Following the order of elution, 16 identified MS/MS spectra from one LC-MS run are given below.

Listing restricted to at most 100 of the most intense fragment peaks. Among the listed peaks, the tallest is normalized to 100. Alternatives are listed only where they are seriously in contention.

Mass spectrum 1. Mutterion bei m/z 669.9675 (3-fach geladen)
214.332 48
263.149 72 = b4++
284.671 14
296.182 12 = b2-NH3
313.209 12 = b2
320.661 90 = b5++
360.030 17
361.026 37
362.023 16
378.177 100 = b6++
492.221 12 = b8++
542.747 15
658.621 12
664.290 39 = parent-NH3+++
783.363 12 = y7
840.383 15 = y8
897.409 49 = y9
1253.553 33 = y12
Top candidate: RRPDDDNNQGGGGHNWGR [90%]
Calculated monoisotopic mass: 2006.8804 Da; Species: Dreissena polymorpha

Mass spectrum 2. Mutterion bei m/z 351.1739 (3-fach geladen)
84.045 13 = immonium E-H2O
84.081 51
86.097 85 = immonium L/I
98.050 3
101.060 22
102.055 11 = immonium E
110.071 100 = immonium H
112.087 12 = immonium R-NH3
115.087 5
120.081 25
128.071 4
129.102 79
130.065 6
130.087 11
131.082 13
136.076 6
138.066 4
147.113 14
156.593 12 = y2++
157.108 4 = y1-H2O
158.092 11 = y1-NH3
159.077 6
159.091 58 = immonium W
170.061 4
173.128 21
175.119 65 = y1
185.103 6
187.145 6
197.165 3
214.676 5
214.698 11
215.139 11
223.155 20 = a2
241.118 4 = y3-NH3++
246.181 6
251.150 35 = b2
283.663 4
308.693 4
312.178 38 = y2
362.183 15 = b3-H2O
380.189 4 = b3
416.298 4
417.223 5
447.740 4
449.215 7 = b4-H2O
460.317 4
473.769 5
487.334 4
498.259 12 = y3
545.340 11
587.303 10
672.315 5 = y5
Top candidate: HLESSWHR [99%]
Calculated monoisotopic mass: 1050.4995 Da; Species: Dreissena polymorpha

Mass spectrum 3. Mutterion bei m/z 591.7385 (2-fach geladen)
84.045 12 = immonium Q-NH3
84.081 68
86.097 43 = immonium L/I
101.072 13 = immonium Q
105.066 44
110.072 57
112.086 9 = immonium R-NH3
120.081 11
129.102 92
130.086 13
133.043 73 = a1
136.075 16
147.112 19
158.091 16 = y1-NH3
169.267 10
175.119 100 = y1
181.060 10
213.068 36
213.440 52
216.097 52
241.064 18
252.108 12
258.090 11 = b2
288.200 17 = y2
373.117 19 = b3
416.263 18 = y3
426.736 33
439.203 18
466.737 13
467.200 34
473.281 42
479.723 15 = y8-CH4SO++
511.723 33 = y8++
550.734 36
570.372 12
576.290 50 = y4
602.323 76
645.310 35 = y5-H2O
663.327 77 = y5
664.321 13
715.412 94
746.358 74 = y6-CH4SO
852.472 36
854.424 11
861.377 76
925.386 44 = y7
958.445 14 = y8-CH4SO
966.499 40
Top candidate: C[+57.0215]PDM[+15.9949]SC[+57.0215]QLR [99%]
Calculated monoisotopic mass: 1181.4627 Da; Species: Dreissena polymorpha

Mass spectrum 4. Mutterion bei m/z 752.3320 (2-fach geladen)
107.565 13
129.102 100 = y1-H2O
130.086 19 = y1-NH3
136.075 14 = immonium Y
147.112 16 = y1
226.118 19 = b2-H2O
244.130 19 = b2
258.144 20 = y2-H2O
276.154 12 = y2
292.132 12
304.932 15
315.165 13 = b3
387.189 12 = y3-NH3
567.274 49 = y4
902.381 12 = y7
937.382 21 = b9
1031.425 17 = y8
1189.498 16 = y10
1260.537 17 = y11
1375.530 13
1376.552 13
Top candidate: KDASAEGYDYQEK [99%]
Calculated monoisotopic mass: 1502.6525 Da; Species: Dreissena polymorpha

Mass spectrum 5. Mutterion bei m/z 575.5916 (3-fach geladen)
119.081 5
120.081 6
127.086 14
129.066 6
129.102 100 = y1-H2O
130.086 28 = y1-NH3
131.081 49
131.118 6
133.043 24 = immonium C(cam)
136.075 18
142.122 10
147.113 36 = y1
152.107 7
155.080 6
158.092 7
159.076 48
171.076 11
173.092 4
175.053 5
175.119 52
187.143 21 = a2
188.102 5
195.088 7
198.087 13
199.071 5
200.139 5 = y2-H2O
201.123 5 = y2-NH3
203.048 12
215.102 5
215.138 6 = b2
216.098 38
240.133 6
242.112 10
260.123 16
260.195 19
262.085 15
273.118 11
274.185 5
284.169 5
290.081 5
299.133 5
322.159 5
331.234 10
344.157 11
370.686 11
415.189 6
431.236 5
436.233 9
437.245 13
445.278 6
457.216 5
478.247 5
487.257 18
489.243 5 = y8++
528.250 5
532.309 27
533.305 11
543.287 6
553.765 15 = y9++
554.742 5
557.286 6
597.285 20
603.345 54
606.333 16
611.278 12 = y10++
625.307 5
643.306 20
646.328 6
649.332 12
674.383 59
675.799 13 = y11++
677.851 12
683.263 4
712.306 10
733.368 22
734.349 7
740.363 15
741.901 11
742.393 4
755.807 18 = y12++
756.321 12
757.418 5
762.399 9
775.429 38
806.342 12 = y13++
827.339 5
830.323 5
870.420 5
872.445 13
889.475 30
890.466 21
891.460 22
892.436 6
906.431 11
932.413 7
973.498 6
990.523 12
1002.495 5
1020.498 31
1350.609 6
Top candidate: LTC[+57.0215]EDENVRTEC[+57.0215]AK [90%]
Calculated monoisotopic mass: 1723.7505 Da; Species: Dreissena polymorpha

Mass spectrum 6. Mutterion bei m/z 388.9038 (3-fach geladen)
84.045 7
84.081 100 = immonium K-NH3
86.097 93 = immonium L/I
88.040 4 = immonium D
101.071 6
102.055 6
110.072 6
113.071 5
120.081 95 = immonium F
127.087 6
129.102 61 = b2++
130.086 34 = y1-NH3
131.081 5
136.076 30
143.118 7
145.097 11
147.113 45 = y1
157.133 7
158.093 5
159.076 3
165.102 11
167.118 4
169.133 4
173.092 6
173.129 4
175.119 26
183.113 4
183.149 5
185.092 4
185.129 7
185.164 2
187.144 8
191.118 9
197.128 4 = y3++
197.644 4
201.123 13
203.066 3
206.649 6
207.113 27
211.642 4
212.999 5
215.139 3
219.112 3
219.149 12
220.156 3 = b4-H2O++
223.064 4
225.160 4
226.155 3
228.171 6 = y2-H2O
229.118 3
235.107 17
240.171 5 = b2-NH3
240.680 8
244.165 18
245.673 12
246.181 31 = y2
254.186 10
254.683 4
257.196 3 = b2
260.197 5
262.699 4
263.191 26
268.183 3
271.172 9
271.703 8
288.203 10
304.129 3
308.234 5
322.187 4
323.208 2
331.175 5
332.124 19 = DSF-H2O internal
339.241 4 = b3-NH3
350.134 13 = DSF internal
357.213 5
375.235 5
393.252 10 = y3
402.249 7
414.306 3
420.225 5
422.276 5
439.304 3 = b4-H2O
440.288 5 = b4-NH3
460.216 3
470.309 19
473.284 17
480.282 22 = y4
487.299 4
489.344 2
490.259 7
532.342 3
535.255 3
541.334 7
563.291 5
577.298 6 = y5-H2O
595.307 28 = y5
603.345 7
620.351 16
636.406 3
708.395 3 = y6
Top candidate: KKVTLDSFVK [99%]
Calculated monoisotopic mass: 1163.6914 Da; Species: Dreissena polymorpha

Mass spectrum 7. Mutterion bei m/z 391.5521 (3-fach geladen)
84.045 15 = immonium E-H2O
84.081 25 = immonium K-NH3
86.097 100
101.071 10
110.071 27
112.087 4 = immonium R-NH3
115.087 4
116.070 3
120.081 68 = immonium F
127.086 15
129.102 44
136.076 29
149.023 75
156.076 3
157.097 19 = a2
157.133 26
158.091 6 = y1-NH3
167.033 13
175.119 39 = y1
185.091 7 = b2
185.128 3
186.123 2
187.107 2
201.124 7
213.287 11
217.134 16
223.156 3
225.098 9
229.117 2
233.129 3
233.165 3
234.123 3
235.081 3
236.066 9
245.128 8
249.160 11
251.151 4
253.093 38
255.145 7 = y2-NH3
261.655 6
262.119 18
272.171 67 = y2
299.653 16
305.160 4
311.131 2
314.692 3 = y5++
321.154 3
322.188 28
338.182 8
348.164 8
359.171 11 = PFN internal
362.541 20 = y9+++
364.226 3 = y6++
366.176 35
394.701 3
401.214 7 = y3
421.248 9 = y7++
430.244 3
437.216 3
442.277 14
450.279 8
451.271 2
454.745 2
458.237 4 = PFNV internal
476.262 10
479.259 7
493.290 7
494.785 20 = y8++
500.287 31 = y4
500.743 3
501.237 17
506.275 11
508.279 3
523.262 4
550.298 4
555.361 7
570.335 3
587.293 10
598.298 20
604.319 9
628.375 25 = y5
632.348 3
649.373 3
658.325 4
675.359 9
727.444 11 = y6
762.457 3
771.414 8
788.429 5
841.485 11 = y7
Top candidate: SPFNVKVEPR [99%]
Calculated monoisotopic mass: 1171.6350 Da; Species: Dreissena polymorpha

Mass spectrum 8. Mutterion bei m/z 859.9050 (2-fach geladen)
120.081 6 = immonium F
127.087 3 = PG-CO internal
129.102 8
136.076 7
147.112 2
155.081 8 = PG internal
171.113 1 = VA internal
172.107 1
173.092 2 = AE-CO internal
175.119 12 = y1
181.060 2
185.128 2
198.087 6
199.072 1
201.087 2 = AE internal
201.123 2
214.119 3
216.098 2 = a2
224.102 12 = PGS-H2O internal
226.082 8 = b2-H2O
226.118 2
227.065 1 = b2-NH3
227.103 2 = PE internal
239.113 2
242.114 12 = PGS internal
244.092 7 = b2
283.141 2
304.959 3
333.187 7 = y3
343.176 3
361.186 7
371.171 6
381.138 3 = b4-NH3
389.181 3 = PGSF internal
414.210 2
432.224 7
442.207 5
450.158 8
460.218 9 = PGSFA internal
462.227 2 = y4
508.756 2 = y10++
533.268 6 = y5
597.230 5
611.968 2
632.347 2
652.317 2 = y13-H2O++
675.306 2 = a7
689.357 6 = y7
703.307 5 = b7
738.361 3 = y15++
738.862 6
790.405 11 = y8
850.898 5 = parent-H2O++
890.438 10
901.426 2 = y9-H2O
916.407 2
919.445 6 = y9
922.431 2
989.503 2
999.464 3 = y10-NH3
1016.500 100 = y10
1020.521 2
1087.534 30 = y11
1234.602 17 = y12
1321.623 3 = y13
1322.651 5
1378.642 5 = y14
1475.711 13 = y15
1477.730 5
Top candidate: QDPGSFAPETGVAEASR [99%]
Calculated monoisotopic mass: 1717.7907 Da; Species: Dreissena polymorpha

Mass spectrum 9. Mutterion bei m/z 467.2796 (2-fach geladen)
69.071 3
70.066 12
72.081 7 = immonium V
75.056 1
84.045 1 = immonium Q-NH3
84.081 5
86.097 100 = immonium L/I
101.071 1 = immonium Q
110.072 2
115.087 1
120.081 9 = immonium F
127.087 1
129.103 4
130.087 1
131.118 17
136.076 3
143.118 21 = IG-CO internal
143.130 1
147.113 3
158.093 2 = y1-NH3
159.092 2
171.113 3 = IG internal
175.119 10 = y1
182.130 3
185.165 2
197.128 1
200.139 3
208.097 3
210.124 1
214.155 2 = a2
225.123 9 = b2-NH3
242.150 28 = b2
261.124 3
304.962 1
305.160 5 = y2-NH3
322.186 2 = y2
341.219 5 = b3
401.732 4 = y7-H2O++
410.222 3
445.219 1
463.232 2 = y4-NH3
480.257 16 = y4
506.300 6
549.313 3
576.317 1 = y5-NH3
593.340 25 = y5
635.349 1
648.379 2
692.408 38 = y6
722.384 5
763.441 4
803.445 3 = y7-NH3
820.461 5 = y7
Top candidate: IQVIGTFR [99%]
Calculated monoisotopic mass: 932.5444 Da; Species: Dreissena polymorpha

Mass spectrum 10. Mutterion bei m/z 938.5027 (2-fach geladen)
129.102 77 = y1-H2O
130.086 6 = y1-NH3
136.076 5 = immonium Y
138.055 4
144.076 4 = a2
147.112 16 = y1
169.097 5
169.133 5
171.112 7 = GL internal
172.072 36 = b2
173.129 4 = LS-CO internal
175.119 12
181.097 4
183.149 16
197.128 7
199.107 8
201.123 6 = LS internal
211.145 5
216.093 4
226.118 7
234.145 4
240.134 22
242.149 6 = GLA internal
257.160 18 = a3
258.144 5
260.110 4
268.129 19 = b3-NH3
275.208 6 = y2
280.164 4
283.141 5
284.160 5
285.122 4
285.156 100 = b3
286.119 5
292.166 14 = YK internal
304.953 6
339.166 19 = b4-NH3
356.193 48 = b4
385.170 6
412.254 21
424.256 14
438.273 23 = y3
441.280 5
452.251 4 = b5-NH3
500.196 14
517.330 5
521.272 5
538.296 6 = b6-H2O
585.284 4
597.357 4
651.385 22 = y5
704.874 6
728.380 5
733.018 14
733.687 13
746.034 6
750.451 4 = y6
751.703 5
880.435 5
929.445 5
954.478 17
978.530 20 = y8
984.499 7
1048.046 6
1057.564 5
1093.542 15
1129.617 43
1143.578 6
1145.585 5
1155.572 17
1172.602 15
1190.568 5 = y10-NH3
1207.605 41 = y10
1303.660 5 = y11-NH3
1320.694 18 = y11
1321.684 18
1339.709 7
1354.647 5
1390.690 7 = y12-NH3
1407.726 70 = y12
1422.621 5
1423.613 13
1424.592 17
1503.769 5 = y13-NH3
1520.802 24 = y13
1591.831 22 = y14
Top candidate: NGLALSLNDNNVNVYKK [99%]
Calculated monoisotopic mass: 1874.9850 Da; Species: Dreissena polymorpha

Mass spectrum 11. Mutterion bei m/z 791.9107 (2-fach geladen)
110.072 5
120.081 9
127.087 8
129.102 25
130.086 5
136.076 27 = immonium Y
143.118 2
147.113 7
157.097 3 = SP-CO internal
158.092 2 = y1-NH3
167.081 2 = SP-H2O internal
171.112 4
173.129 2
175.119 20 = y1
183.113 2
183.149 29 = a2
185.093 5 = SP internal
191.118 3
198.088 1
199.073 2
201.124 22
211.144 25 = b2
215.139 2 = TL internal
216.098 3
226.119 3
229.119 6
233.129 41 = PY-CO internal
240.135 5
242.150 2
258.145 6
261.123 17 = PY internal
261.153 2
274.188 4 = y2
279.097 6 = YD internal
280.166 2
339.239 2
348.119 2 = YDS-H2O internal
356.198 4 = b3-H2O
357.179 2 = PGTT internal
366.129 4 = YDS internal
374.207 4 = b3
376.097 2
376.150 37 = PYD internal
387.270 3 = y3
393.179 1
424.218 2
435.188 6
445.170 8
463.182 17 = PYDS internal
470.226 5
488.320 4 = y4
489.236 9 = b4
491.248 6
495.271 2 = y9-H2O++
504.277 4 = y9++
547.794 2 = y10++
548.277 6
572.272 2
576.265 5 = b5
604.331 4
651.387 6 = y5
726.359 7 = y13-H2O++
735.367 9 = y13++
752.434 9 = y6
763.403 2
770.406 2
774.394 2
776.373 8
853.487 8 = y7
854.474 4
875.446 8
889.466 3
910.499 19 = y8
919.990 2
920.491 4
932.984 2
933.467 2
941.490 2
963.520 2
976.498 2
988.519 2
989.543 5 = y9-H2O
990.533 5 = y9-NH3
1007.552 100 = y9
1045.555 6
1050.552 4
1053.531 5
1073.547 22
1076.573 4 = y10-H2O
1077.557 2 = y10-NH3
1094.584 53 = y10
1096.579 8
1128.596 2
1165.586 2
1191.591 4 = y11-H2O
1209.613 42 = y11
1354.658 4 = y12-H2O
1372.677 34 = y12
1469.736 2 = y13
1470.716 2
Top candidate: LPYDSPGTTYTLVR [99%]
Calculated monoisotopic mass: 1581.8039 Da; Species: Dreissena polymorpha

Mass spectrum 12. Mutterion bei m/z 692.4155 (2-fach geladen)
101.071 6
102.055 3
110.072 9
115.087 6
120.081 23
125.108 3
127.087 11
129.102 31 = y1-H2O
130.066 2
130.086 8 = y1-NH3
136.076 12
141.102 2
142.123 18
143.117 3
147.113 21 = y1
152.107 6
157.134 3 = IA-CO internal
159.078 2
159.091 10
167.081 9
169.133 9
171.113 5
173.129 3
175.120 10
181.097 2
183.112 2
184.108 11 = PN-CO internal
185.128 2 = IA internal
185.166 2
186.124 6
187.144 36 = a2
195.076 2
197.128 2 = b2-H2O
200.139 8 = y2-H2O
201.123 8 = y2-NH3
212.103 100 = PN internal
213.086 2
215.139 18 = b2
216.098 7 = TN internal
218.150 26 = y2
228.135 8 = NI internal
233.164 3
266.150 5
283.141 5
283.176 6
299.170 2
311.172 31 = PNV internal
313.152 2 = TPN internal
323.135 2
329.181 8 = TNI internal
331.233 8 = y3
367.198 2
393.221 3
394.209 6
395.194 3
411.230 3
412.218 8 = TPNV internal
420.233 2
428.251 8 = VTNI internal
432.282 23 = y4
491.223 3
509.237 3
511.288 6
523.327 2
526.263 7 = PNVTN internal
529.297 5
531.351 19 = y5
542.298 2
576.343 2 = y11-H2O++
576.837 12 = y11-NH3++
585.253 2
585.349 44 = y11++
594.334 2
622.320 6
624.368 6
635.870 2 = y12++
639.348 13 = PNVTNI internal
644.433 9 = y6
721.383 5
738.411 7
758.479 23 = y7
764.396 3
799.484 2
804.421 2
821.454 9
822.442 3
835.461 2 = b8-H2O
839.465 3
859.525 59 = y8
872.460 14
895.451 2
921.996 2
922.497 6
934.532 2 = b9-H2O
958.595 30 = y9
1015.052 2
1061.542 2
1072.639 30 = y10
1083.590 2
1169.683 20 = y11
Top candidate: LTPNVTNIVTIAK [99%]
Calculated monoisotopic mass: 1382.8133 Da; Species: Dreissena polymorpha

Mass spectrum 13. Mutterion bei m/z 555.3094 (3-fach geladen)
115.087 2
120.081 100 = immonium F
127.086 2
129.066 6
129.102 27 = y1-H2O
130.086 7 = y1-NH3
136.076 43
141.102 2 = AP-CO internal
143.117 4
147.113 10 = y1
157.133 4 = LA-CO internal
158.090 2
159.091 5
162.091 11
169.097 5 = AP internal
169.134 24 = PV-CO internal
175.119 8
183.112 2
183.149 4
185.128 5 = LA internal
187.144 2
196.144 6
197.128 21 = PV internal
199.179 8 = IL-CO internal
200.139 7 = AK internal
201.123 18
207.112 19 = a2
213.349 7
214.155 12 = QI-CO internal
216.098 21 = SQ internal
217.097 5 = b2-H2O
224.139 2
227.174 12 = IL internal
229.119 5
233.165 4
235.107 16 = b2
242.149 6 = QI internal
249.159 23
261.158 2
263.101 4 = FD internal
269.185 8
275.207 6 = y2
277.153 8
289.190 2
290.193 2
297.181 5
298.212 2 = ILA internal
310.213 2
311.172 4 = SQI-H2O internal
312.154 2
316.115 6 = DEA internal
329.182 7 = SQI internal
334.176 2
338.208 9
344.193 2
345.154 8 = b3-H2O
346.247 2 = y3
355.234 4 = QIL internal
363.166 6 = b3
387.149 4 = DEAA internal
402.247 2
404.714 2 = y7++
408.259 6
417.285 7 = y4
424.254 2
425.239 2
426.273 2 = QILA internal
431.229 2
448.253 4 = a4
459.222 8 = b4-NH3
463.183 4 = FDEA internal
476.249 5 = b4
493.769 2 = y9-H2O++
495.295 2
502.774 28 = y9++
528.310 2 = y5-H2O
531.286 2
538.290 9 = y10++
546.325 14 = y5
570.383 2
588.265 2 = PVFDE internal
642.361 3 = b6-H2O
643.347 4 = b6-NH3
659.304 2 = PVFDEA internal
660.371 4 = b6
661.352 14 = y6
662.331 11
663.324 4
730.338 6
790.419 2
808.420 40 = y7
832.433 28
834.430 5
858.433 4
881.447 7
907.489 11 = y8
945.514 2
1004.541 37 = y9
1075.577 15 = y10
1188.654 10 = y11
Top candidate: FSQILAPVFDEAAKK [99%]
Calculated monoisotopic mass: 1662.8981 Da
Probably mixed in: YLGLMENLR (2+), giving y1 = 175.119; b2 = 277.153; b3 = 334.176; y3 = 402.247; y4 = 531.286; y5 = 662.331; y7 = 832.433; y8 = 945.514

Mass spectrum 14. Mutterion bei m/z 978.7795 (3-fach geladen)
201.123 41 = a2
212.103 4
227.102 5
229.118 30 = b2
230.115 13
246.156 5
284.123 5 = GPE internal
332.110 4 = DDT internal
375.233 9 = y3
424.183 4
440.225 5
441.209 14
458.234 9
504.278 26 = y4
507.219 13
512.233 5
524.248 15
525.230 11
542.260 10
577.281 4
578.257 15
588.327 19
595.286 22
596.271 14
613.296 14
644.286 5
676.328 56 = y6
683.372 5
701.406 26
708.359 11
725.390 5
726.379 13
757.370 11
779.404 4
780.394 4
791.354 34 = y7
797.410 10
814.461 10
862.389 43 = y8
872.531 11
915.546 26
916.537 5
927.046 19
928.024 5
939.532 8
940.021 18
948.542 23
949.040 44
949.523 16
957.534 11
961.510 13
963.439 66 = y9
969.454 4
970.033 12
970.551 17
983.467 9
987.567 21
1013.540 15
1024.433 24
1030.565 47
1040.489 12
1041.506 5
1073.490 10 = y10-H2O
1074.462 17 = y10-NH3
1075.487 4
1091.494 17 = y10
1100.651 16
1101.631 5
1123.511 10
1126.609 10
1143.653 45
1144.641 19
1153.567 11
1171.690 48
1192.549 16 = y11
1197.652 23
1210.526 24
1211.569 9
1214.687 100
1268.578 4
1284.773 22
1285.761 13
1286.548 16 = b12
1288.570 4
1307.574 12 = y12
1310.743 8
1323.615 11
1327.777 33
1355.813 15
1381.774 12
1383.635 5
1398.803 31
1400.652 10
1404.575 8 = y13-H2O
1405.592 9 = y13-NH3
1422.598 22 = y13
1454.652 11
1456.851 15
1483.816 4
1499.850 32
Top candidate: DLMGPELDKDGDLIDDTQTADGDETVR [90%]
Calculated monoisotopic mass: 2933.3084 Da; Species: Dreissena polymorpha

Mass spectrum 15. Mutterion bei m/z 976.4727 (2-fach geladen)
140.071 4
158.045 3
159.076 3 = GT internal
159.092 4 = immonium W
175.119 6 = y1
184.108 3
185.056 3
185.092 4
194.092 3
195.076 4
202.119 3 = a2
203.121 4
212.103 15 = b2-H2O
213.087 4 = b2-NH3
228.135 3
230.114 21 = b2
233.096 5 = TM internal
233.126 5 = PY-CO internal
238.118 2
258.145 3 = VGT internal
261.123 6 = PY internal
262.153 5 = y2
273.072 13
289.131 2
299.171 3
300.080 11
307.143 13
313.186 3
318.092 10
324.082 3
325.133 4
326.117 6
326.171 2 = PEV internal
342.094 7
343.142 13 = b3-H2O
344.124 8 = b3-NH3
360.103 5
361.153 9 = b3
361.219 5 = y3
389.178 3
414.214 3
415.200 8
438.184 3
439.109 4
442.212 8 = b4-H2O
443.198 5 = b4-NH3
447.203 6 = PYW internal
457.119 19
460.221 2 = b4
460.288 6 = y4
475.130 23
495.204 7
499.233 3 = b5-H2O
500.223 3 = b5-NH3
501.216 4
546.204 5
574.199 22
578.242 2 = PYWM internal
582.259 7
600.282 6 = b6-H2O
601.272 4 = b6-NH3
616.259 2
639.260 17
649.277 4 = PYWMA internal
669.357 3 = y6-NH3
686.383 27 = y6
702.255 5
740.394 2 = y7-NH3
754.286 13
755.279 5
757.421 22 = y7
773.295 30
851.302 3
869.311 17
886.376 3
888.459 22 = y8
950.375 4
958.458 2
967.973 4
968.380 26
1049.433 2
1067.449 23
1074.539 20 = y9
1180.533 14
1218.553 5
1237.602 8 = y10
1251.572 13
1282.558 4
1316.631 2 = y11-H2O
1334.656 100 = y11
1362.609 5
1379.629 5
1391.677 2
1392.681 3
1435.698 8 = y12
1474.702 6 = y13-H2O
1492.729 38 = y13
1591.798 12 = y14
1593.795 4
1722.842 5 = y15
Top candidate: QTMVGTPYWMAPEVVSR [99%]
Calculated monoisotopic mass: 1950.9332 Da; Species: Dreissena polymorpha

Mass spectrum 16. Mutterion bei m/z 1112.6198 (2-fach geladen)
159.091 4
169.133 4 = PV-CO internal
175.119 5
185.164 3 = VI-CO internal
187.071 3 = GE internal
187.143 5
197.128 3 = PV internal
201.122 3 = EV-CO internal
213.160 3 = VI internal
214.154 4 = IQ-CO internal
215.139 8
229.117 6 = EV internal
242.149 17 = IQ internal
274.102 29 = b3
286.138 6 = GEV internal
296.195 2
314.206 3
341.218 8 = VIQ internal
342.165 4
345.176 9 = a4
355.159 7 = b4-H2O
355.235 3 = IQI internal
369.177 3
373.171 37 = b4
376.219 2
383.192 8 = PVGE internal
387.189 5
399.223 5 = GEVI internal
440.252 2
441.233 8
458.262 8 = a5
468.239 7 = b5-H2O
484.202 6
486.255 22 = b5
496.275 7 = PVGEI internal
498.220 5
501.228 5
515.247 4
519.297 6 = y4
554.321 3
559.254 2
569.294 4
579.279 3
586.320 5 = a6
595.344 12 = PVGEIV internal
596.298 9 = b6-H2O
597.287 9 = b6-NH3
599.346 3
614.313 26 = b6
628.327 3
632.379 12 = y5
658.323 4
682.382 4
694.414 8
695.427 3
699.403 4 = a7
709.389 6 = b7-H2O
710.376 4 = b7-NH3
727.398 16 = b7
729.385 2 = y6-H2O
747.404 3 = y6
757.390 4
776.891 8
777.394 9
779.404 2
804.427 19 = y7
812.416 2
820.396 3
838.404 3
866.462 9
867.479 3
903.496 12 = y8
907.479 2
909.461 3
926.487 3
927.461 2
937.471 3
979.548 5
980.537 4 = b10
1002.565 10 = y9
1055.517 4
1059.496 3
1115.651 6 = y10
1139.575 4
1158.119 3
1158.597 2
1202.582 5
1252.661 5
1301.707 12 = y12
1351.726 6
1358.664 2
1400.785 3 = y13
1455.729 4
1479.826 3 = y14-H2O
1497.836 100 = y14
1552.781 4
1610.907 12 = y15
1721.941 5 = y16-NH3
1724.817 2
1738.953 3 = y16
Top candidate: SGEVIQIPVGEIVVGDIC[+57.0215]LVK [99%]
Calculated monoisotopic mass: 2223.2185 Da; Species: Dreissena polymorpha

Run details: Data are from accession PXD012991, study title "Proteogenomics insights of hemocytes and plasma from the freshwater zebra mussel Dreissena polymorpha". The sample comes from Dreissena polymorpha. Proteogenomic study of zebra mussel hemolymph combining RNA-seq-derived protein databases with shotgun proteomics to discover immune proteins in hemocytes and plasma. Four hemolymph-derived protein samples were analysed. Proteins run briefly into SDS-PAGE, excised as a single band, trypsin digested; peptides analysed by LC-MS/MS on a Q Exactive HF. Digested with trypsin.